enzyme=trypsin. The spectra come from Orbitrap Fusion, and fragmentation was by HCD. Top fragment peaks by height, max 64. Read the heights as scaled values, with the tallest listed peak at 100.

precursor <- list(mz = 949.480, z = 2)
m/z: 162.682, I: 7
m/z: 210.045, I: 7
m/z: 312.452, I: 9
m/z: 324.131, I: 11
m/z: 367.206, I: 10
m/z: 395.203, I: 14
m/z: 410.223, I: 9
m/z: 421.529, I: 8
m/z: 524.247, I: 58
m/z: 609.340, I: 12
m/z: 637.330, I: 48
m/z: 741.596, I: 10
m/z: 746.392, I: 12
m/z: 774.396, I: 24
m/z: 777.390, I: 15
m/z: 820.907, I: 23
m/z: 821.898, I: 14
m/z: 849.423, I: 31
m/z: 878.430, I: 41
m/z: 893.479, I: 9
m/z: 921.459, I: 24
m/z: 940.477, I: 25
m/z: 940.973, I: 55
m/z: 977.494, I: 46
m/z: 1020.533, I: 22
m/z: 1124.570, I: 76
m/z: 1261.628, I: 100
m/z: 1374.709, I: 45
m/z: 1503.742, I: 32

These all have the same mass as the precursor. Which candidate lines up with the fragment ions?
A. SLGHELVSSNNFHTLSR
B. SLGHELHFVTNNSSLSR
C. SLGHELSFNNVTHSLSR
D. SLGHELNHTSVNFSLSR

Answer: B
Matched fragment ions of the b and y series: 8 for A, 15 for B, 8 for C and 9 for D.

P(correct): 0.99
Annotated peaks:
m/z 324.13: GHE internal
m/z 367.21: a4
m/z 395.20: b4
m/z 524.25: b5
m/z 609.34: a6
m/z 637.33: b6
m/z 746.39: a7
m/z 774.40: b7
m/z 777.39: y7
m/z 820.91: y14^2
m/z 849.42: y15^2
m/z 878.43: y8
m/z 921.46: b8
m/z 940.48: precursor-H2O^2
m/z 940.97: precursor-NH3^2
m/z 977.49: y9
m/z 1020.53: b9
m/z 1124.57: y10
m/z 1261.63: y11
m/z 1374.71: y12
m/z 1503.74: y13